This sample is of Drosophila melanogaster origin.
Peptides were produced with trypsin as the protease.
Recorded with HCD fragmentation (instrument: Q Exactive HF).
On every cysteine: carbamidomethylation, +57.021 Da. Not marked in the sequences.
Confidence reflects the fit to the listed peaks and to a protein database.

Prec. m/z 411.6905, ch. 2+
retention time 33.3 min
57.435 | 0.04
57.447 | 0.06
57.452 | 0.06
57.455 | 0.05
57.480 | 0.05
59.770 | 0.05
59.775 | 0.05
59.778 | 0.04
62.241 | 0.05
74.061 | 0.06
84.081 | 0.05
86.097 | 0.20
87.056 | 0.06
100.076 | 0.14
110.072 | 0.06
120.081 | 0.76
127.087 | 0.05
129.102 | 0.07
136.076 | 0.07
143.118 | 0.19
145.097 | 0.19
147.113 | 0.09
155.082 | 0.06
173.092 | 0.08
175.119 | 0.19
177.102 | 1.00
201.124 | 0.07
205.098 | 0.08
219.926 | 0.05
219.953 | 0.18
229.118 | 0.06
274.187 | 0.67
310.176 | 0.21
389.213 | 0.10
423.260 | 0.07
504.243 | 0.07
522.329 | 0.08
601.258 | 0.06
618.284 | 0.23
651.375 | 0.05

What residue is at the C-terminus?
That is arginine (R).

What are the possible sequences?
GFNDDVR (very strong, 99%)

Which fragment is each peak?
y1: 175.119
y2: 274.187
y3: 389.213
y4: 504.243
y5: 618.284
b2: 205.098
y5-NH3: 601.258
a2: 177.102
imm N: 87.056
imm F: 120.081